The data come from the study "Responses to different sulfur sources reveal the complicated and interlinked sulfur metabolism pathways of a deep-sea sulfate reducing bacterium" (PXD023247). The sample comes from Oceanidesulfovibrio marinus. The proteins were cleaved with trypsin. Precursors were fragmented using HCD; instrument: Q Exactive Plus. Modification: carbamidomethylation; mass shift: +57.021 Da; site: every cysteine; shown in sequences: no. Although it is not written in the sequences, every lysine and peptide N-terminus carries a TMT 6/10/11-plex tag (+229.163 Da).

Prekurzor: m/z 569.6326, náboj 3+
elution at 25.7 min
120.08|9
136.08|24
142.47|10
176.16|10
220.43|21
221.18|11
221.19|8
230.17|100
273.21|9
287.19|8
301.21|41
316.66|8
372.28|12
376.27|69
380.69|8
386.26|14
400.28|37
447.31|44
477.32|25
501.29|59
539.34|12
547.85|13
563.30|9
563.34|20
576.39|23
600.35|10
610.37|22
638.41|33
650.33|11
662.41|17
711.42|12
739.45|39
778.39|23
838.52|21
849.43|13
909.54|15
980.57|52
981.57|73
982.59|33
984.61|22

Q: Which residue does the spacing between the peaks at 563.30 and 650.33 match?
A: The step is 87.03; serine (S) has residue mass 87.03 and matches it.

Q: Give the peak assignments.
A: 376.27 y1 +K | 447.31 y2 +A | 610.37 y3 +Y | 711.42 y4 +T | 287.19 b1 +G | 563.30 b3 +EF | 650.33 b4 +S | 778.39 b5 +Q | 849.43 b6 +A | 120.08 immonium F | 136.08 immonium Y | 230.17 cleaved tag

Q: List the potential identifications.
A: GEFSQAM[+15.9949]TYAK, probability 99%

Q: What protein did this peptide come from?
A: Methionine synthase (E8L03_04845, A0ABX6NCH0), residues 321 to 331.

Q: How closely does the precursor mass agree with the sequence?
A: Calc. m/z 569.6323, error +0.5 ppm.